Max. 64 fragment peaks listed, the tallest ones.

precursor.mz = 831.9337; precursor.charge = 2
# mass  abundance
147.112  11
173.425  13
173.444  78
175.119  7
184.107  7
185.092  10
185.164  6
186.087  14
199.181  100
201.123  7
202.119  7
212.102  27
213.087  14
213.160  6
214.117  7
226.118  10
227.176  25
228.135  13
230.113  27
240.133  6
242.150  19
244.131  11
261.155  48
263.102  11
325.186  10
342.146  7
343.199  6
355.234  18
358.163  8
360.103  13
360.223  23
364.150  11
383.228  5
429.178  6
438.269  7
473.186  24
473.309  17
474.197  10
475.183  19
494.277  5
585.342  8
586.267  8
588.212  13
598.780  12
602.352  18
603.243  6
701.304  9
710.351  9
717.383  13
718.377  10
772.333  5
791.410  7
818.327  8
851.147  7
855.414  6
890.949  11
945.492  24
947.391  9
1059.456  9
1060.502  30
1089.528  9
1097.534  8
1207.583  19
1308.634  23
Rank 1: LIQTFDIDDELVNK
P(correct): 0.99
Elemental formula: C74H119N17O26 | Calculated monoisotopic mass: 1661.8512 Da | Precursor mass error: +1.0 ppm | Matched intensity: 60% | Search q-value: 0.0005 | Organism: Clostridioides difficile | Neutral mass: 1661.853 Da
Assignments:
* 147.112 = y1
* 185.164 = internal LV-CO
* 199.181 = a2
* 202.119 = internal QT-CO
* 212.102 = internal QT-H2O
* 213.160 = internal LV
* 214.117 = internal VN
* 227.176 = b2
* 230.113 = internal QT
* 242.150 = internal IQ
* 244.131 = y2-NH3
* 261.155 = y2
* 263.102 = internal FD
* 343.199 = y3-NH3
* 355.234 = b3
* 358.163 = internal DEL
* 360.103 = internal DDE
* 360.223 = y3
* 364.150 = internal TFD
* 438.269 = b4-H2O
* 473.186 = internal IDDE
* 473.309 = y4
* 585.342 = b5-H2O
* 602.352 = y5
* 717.383 = y6
* 718.377 = b6
* 945.492 = y8
* 1060.502 = y9
* 1207.583 = y10
* 1308.634 = y11

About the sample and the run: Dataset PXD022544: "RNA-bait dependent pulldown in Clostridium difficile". Taxon: Clostridioides difficile 630. Conditions of this sample: strain: 630; material: cell lysate; extract: RNA-bait pull-down eluate (streptavidin beads). Cleavage enzyme: trypsin. Fragmentation: HCD; instrument: Orbitrap Fusion.